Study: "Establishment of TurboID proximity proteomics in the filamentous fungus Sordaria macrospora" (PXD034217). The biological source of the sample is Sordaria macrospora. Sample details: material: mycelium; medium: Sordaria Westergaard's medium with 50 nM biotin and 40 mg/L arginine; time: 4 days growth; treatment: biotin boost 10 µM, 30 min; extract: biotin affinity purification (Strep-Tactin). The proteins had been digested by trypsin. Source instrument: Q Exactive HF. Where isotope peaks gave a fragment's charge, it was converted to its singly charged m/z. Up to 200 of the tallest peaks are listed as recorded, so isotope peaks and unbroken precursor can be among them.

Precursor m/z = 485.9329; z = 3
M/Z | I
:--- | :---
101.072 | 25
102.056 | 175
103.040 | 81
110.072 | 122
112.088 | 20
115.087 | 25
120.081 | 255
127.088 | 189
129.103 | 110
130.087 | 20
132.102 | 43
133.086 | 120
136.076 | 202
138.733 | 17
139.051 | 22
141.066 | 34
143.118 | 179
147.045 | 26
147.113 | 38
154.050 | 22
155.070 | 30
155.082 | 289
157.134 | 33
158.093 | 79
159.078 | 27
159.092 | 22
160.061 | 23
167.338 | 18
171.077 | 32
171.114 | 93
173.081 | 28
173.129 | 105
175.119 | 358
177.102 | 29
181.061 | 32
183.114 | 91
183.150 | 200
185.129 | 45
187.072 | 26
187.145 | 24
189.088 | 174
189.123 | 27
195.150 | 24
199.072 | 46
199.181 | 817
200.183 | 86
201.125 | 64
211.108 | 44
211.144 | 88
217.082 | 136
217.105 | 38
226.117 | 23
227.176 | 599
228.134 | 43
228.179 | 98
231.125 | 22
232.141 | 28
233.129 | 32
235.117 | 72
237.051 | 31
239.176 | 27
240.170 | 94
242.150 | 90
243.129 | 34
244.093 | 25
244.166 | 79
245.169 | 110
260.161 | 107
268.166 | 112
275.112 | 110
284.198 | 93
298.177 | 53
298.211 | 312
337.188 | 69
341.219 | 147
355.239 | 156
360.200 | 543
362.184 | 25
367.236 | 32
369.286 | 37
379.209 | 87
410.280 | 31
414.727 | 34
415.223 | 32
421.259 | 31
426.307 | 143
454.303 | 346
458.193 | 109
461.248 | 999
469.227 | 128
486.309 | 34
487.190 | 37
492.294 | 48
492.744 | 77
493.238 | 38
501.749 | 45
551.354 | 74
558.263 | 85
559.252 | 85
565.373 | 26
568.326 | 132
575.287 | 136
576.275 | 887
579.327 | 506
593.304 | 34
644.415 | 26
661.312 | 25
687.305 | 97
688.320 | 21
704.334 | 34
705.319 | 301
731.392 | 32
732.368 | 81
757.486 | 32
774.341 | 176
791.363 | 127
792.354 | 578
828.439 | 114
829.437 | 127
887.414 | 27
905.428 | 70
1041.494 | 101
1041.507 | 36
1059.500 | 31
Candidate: LLAVGPLSEN[+0.9840]TGQR (prob. 0.99)
Matched intensity: 67% | Cleavages seen: 11 of 13 | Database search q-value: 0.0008 | Protein's organism: Sordaria macrospora | Precursor neutral mass: 1454.777 Da
Fragment assignments: y1 at 175.119, y3 at 360.200, y4 at 461.248, y4^2+ at 231.125, y5 at 576.275, y6 at 705.319, y7 at 792.354, y8 at 905.428, y9^2+ at 501.749, y10 at 1059.500, b2 at 227.176, b3 at 298.211, b5 at 454.303, b6 at 551.354, y1-17 at 158.093, y5-18 at 558.263, y5-17 at 559.252, y6-18 at 687.305, y7-18 at 774.341, y8-18 at 887.414, y9-18^2+ at 492.744, y9-17^2+ at 493.238, y10-18 at 1041.494, a2 at 199.181, a5 at 426.307, int GP-28 at 127.088, int TG-18 at 141.066, int AV-28 at 143.118, int GP at 155.082, int LA-28 at 157.134, int TG at 159.078, int AV at 171.114, int LS-28 at 173.129, int LS-18 at 183.114, int PL-28 at 183.150, int LA at 185.129, int SE-28 at 189.088, int SE-18 at 199.072, int LS at 201.125, int PL at 211.144, int SE at 217.082, int AVG at 228.134, int GPL at 268.166, int LAV at 284.198, int PLS at 298.177, int LAVG at 341.219, int VGPL at 367.236, immonium Q at 101.072, immonium E at 102.056, immonium R-17 at 112.088, a2 13C at 200.183, b2 13C at 228.179